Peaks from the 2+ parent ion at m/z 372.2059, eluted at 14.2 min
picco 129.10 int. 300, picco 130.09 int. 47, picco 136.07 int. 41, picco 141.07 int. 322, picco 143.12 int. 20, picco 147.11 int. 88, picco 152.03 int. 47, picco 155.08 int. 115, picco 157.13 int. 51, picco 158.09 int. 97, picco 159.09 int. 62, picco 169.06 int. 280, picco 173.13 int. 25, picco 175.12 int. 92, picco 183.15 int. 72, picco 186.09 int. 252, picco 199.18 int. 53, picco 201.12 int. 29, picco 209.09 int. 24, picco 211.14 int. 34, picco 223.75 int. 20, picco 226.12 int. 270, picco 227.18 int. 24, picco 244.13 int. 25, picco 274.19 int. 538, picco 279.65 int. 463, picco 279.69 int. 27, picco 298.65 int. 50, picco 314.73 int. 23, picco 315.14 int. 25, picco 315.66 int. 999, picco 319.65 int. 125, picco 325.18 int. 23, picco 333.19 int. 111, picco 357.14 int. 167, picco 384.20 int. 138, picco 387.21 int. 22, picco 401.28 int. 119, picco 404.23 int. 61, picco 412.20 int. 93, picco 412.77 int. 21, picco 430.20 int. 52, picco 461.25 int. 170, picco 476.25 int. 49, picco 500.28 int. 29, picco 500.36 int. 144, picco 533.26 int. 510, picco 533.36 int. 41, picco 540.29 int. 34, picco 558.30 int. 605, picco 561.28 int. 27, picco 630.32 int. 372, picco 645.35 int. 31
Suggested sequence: LPGSDVR
Chance of being right: 0.95
Modifications: none
Elemental formula: C31H54N10O11
From protein: MoaB/Mog domain-containing protein (moc-1, G5EGH2)
Protein positions: 151-157
Species: Caenorhabditis elegans
Observed mass: 742.397 Da
Order taken from the database: S4-D5
Fragment matches: y_1-NH3 (158.09), y_1 (175.12), a_2 (183.15), b_2 (211.14), y_2 (274.19), y_6++ (315.66), internal-PGSD (357.14), y_4 (476.25), y_5 (533.26), y_6 (630.32)

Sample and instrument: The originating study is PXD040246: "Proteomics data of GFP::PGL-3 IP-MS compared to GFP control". Sample origin: Caenorhabditis elegans. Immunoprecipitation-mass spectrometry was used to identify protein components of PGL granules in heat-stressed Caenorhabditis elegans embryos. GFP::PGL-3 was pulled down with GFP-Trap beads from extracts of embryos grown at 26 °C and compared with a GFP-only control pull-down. Conditions of this sample: material: embryos; treatment: heat stress (26 °C); extract: GFP-Trap immunoprecipitation. Peptides were generated by digestion with trypsin. Measured on Orbitrap Exploris 480 (HCD).